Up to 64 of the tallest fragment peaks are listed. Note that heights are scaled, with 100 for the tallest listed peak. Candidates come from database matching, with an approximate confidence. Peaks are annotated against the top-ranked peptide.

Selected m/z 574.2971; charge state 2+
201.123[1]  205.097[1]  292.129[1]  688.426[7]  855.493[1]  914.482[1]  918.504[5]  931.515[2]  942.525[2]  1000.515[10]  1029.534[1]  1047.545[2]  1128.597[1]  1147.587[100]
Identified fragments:
* 688.426 = y5
* 914.482 = y7-NH3
* 931.515 = y7
* 1147.587 = precursor
Ranking:
#1 SEQDIRPRF (0.90)
Calculated mass: 1146.5782 Da; Precursor mass error: +1.3 ppm; Share of listed intensity explained: 81%; Bonds covered: 2 of 8; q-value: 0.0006; Observed mass: 1146.580 Da; Order taken from the database: S1-E2, Q3-D4, I5-F9

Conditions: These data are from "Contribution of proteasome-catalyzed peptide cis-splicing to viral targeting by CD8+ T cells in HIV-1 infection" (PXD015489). The specimen is from Homo sapiens. The study asks whether proteasome-catalyzed peptide cis-splicing generates HLA class I-bound HIV-1 epitopes on infected cells. HLA-I peptides were immunoprecipitated from HIV-1-infected and uninfected human cell lines (C8166 T cells and CD4.221 single HLA allele transfectants) and sequenced de novo by LC-MS/MS to find spliced viral peptides. Sample details: strain: C8166; material: T cell line cells; treatment: uninfected; extract: HLA class I-bound peptides (W6/32 immunoprecipitation). Enzyme: none (no digestion step). Measured on Orbitrap Fusion Lumos.